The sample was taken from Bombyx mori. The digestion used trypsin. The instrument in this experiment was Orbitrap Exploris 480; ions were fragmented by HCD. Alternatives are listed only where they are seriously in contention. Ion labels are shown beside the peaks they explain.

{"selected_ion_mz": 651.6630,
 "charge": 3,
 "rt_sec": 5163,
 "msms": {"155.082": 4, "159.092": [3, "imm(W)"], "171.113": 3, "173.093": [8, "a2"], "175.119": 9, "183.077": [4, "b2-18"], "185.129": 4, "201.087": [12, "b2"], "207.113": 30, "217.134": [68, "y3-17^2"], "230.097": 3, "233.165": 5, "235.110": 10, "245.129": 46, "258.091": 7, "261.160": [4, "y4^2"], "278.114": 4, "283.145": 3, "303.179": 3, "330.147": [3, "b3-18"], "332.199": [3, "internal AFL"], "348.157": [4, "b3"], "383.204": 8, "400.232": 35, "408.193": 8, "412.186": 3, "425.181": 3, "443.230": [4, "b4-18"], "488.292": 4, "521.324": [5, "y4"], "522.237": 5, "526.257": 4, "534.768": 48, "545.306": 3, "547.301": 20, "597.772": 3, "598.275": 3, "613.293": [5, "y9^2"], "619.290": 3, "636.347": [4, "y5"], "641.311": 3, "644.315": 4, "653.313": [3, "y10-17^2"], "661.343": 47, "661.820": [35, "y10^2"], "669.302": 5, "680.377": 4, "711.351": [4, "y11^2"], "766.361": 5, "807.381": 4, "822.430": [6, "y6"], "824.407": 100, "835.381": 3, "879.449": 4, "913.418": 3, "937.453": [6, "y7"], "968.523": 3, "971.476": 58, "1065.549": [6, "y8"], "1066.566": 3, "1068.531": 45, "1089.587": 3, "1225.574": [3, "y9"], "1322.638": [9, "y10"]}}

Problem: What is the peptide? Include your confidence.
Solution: EAFLAVPC(cam)KDWDAFRK [99%]
Probable co-eluting peptide: YAPFYNFPGAR/2 at m/z 651.82, with 175.119 = y1, 235.110 = b2, 303.179 = y3, 400.232 = y4, 547.301 = y5, 661.343 = y6, 824.407 = y7, 971.476 = y8, 1068.531 = y9